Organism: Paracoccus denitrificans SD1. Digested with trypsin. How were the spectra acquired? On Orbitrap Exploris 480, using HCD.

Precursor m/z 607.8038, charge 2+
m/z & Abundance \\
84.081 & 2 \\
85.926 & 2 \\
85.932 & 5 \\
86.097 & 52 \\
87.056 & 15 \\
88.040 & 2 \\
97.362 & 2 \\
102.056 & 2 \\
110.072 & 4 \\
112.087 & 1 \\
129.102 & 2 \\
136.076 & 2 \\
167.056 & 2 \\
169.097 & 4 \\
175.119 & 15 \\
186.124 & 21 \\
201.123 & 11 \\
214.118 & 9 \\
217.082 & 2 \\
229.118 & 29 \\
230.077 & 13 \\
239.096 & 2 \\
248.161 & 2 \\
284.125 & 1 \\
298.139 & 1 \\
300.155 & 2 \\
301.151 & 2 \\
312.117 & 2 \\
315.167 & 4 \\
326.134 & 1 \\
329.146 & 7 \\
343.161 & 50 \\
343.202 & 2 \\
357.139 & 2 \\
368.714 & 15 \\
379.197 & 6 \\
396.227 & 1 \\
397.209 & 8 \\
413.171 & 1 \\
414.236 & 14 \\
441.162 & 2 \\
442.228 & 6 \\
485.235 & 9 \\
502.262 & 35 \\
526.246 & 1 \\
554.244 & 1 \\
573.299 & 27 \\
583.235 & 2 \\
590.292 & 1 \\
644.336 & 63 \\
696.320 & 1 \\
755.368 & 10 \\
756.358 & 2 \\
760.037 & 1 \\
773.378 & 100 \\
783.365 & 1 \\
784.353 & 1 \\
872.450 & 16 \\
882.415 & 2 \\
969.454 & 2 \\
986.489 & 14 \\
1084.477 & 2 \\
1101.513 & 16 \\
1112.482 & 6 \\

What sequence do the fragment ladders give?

The 2+ precursor ion, m/z 607.8038, has neutral mass 1213.593 Da.

y ladder, read from the C-terminal end, beginning with water plus a proton (19.018):
y1 175.119: +156.101 = R
y(n) 502.262: +327.143 = unidentified residues
y(n) 573.299: +71.037 = A
y(n) 644.336: +71.037 = A
y(n) 773.378: +129.042 = E
y(n) 872.450: +99.072 = V
y(n) 986.489: +114.039 = N
y(n) 1101.513: +115.024 = D
From the last y ion to the intact peptide (MH+): 113.09 = L/I

b-ion ladder, read starting at the N-terminus, from a single proton (1.007):
b2 229.118: +228.111 = a mass that would fit D + L/I, or E + V, or M + P
b3 343.161: +114.043 = N
b4 442.228: +99.067 = V

Together the steps give LDNVEAA{327.143}R, with each open stretch written as its mass. Leu and Ile weigh the same, so both are written L.

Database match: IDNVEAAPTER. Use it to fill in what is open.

PTE accounts for the 327.143 gap (calc. 327.143).
Total: 1213.594 Da calculated, 1213.593 Da from the precursor.

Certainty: 99%
Explained peaks: 86.097: imm L/I, 87.056: imm N, 88.040: imm D, 102.056: imm E, 112.087: imm R-NH3, 169.097: AP internal, 175.119: y1, 186.124: NV-CO internal, 201.123: a2, 214.118: NV internal, 229.118: b2, 230.077: DN internal, 300.155: VEA internal, 315.167: a3, 326.134: b3-NH3, 329.146: DNV internal, 343.161: b3, 414.236: a4, 442.228: b4, 485.235: y4-NH3, 502.262: y4, 554.244: b5-NH3, 573.299: y5, 644.336: y6, 696.320: b7-NH3, 755.368: y7-H2O, 756.358: y7-NH3, 773.378: y7, 872.450: y8, 969.454: y9-NH3, 986.489: y9, 1101.513: y10